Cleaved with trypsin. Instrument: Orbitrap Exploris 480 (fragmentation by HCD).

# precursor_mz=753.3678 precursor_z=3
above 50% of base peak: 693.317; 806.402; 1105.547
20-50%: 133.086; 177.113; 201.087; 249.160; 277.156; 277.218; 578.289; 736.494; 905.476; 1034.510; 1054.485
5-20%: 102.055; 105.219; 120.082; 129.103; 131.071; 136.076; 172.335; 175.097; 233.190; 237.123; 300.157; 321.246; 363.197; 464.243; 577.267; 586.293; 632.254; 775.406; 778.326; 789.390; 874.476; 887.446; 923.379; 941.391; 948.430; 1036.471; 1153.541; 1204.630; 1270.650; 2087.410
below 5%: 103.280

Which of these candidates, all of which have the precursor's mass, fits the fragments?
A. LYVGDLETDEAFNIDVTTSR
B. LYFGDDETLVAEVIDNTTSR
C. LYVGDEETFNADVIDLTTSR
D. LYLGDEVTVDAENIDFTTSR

Option: B; peptide: LYFGDDETLVAEVIDNTTSR. Per candidate, the matched b and y ions number 4 for A, 13 for B, 5 for C and 6 for D.

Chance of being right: 0.99
Fragment annotation: 102.055 = imm. E; 120.082 = imm. F; 136.076 = imm. Y; 201.087 = internal AE; 249.160 = a2; 277.156 = b2; 300.157 = internal VAE; 363.197 = y3; 464.243 = y4; 578.289 = y5; 693.317 = y6; 806.402 = y7; 887.446 = y8-H2O; 905.476 = y8; 923.379 = b8-H2O; 941.391 = b8; 1034.510 = y9; 1036.471 = b9-H2O; 1054.485 = b9; 1105.547 = y10; 1153.541 = b10; 1204.630 = y11